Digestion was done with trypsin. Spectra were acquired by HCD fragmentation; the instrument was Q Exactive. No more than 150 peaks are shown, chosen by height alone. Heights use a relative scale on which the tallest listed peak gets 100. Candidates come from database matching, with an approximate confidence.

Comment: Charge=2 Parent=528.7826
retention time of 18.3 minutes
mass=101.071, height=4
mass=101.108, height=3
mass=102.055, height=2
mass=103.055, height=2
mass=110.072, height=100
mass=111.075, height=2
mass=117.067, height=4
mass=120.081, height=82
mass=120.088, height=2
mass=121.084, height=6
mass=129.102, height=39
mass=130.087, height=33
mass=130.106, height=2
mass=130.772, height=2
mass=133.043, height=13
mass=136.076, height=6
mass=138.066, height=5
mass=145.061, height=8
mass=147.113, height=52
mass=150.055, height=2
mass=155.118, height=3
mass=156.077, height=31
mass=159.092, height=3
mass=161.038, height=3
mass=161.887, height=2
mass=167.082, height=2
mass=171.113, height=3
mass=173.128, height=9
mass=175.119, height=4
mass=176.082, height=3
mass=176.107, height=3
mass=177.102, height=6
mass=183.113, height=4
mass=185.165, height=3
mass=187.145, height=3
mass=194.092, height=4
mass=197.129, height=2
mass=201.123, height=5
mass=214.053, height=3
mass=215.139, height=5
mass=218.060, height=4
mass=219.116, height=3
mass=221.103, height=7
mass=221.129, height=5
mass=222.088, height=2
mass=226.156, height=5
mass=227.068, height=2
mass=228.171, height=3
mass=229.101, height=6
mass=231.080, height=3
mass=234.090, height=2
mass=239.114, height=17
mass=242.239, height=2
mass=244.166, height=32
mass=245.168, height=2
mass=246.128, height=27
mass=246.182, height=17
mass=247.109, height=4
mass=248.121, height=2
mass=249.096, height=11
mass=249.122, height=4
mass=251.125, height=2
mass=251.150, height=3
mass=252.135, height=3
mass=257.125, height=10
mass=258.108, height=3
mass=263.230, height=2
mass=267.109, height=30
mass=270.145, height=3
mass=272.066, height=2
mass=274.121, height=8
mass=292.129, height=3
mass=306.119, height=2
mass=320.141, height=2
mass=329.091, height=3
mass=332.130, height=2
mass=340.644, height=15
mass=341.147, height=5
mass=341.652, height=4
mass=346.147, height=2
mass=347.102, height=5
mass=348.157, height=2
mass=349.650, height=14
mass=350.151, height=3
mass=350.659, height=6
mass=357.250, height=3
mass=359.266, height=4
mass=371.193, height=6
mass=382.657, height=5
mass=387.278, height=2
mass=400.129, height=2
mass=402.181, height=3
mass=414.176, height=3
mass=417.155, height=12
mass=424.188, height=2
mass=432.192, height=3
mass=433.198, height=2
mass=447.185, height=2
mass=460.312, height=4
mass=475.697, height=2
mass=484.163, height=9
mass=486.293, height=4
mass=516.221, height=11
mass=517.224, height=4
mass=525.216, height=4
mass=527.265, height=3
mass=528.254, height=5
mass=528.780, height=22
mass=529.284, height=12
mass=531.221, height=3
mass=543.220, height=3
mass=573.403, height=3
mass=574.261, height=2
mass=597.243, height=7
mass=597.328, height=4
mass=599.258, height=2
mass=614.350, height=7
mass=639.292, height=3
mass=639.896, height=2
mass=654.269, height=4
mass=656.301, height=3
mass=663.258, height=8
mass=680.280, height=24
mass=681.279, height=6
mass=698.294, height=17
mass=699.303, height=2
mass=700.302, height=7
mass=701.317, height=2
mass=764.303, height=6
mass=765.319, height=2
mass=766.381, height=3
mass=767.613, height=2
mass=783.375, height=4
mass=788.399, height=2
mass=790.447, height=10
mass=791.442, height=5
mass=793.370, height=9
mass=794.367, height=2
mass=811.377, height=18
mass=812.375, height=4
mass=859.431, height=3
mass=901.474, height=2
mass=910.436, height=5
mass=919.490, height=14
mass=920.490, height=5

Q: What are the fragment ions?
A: 101.108 imm K; 102.055 imm E; 110.072 imm H; 111.075 imm H M+1; 129.102 y1-H2O; 130.087 y1-NH3; 130.106 y1-H2O M+1; 133.043 imm C(cam); 147.113 y1; 187.145 LT-CO internal; 197.129 LT-H2O internal; 215.139 LT internal; 218.060 GC(cam) internal; 228.171 y2-H2O; 239.114 a2; 246.128 C(cam)L-CO internal; 246.182 y2; 249.096 b2-H2O; 267.109 b2; 274.121 C(cam)L internal; 306.119 b3-H2O; 329.091 EGC(cam)-H2O internal; 340.644 b6-H2O++; 341.147 b6-H2O++ M+1; 341.652 b6-H2O++ M+2; 347.102 EGC(cam) internal; 349.650 b6++; 350.151 b6++ M+1; 359.266 y3; 432.192 GC(cam)LT internal; 460.312 y4; 484.163 b4; 528.780 parent++; 529.284 parent++ M+1; 573.403 y5; 597.243 b5; 680.280 b6-H2O; 681.279 b6-H2O M+1; 698.294 b6; 699.303 b6 M+1; 790.447 y7; 793.370 b7-H2O; 794.367 b7-H2O M+1; 811.377 b7; 812.375 b7 M+1; 901.474 y8-H2O; 910.436 b8; 919.490 y8; 920.490 y8 M+1

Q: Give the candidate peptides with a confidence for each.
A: HEGC(cam)LTLVK (confidence 0.90)
Probably co-isolated: SGFTM(ox)VC(cam)TH/2 at m/z 528.22, with 145.061 b2; 156.077 y1; 257.125 y2; 292.129 b3; 417.155 y3; 516.221 y4; 663.258 y5; 764.303 y6